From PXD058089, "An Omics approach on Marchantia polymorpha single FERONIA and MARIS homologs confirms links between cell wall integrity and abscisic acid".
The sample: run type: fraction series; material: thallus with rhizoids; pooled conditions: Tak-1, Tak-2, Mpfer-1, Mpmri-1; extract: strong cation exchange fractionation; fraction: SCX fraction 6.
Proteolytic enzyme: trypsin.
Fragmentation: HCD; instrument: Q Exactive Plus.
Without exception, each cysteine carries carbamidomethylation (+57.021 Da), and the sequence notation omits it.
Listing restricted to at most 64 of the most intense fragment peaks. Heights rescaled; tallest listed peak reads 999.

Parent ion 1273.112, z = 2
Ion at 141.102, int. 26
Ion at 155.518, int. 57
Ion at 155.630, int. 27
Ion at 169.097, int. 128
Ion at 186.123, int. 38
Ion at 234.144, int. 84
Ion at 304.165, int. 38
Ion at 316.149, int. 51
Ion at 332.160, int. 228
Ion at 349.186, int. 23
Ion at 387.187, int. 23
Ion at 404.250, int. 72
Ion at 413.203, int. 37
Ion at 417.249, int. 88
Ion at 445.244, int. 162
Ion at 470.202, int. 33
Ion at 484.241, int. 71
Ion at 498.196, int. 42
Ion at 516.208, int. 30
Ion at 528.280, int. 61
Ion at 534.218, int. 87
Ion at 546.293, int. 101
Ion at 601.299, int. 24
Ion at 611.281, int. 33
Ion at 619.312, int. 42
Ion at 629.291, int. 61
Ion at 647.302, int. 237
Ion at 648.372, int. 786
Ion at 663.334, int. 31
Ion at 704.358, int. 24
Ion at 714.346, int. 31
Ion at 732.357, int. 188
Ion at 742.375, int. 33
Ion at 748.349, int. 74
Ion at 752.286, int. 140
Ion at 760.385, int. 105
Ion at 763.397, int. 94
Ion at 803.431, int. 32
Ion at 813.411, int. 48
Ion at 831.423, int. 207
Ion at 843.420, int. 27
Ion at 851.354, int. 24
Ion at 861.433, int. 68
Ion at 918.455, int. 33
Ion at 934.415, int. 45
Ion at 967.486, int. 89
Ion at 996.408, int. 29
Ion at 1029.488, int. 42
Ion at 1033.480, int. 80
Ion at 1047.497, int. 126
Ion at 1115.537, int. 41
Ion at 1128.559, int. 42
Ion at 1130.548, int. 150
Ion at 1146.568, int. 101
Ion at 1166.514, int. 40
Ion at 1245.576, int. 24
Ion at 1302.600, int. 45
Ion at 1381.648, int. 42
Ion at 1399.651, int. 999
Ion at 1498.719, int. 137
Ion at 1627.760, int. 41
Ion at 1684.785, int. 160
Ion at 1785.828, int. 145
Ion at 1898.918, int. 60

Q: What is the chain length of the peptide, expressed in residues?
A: Its length is 24 residues.

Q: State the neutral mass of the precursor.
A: The m/z less the proton mass (1.00728), all multiplied by 2, is 2544.209 Da.

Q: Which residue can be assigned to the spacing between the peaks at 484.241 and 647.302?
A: Between the peaks lies a gap of 163.061, matching tyrosine (Y), for which the residue mass is 163.063.

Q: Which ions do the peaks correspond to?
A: internal-PA-28 = 141.102, internal-PA = 169.097, y2 = 234.144, b3 = 316.149, internal-PAY = 332.160, internal-TGEV = 387.187, y4 = 404.250, b4 = 413.203, internal-IPAY = 445.244, b5 = 484.241, internal-PAYLT = 546.293, a6 = 619.312, b6-18 = 629.291, b6 = 647.302, y6 = 648.372, b7-18 = 742.375, b7 = 760.385, y7 = 763.397, b8-18 = 843.420, b8 = 861.433, b9 = 918.455, y9 = 967.486, b10-18 = 1029.488, b10 = 1047.497, y21^2 = 1115.537, b11-18 = 1128.559, y10 = 1130.548, b11 = 1146.568, y11 = 1245.576, y12 = 1302.600, y13-18 = 1381.648, y13 = 1399.651, y14 = 1498.719, y15 = 1627.760, y16 = 1684.785, y17 = 1785.828, y18 = 1898.918

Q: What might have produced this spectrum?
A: SDIPAYLTGEVPGDYGFDPFGLSK (0.99)

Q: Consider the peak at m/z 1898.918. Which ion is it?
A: m/z 1898.918 is assigned as y18, that is, the last 18 residues (LTGEVPGDYGFDPFGLSK), charge 1+.

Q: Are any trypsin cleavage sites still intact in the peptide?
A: It has none.

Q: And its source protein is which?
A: Chlorophyll a-b binding protein, chloroplastic (AXG93_3036s1330, A0A176WA68), residues 86 to 109.